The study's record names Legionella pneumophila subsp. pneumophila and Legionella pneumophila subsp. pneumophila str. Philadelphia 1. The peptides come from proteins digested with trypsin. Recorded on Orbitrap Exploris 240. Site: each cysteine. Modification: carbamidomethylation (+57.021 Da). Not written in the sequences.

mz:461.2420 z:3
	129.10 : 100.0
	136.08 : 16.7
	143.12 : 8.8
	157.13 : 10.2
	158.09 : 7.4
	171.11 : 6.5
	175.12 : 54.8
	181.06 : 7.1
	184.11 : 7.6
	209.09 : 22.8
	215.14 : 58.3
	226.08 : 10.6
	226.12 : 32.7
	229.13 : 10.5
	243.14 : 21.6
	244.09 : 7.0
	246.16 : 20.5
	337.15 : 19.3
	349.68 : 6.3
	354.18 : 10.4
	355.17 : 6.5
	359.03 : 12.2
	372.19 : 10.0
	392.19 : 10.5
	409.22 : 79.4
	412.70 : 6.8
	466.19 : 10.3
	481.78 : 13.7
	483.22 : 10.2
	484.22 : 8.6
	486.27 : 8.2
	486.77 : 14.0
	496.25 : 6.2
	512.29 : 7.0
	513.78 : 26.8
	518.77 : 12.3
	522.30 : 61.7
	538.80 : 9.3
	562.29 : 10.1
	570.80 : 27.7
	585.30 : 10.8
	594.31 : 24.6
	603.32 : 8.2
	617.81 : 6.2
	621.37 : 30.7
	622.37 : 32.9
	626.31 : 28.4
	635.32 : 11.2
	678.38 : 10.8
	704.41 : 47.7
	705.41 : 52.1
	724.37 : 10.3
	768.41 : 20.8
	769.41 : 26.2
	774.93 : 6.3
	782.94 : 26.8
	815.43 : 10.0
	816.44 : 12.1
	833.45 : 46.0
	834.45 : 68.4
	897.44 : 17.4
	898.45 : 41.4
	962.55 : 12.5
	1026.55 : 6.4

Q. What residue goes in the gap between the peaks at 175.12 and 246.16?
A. The step is 71.04; alanine (A) has residue mass 71.04 and matches it.

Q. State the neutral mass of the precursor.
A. 1380.704 Da, which is the difference m/z − 1.00728 multiplied by 3.

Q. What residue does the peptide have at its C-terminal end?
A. Arginine, written R.

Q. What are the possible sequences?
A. IENKEM[+15.9949]VIYAR (near certain, 99%)

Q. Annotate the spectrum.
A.
- y3, 409.22
- y4, 522.30
- a2, 215.14
- y1, 175.12
- y6-CH4SO, 704.41
- y7-CH4SO, 833.45
- y5, 621.37
- y10-NH3++, 626.31
- b2, 243.14
- y6, 768.41
- y2, 246.16
- y7, 897.44
- imm(Y), 136.08
- y2-NH3, 229.13
- y3-NH3, 392.19
- internal ENK-H2O, 354.18
- internal ENK, 372.19
- y1-NH3, 158.09

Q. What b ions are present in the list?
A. b2.

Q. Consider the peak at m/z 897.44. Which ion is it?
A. That peak, m/z 897.44, is y7: the last 7 residues (EMVIYAR), charge 1+.

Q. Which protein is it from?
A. Biotin carboxylase (lpg1829, Q5ZUG9, Legionella pneumophila), residues 541 to 551.